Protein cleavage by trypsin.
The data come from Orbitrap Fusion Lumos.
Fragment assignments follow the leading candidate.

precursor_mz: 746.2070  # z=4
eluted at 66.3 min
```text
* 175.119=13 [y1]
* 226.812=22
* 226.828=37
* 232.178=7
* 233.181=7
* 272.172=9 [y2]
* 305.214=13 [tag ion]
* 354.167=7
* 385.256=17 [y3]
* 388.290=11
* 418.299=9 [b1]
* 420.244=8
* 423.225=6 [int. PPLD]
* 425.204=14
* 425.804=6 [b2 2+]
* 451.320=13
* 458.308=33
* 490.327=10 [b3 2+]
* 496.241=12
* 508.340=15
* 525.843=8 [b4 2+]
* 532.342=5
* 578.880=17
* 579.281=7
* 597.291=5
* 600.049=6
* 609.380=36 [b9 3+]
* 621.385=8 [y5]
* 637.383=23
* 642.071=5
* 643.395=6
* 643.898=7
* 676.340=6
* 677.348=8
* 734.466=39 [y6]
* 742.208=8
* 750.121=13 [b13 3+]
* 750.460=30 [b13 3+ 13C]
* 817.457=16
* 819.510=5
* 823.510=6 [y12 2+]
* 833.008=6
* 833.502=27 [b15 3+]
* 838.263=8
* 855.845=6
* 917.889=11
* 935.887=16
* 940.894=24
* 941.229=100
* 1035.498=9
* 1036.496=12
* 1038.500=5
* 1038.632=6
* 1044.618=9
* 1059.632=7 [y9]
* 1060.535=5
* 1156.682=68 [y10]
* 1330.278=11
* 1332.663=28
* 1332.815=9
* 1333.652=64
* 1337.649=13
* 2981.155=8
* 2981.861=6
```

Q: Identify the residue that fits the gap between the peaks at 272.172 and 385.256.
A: The residue matching the gap of 113.084 is leucine or isoleucine (L/I), residue mass 113.084.

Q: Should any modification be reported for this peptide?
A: Yes. To report: a TMTpro tag on the N-terminus, a TMTpro tag on K2 and a TMTpro tag on K9.

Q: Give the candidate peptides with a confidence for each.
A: (tmtpro)-IK(tmtpro)EASAQGK(tmtpro)PPLDIHVLPR
Match probability: 0.99

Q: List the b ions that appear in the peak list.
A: b1, b2, b3, b4, b9, b13 and b15.

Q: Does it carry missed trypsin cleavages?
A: 1, after K2.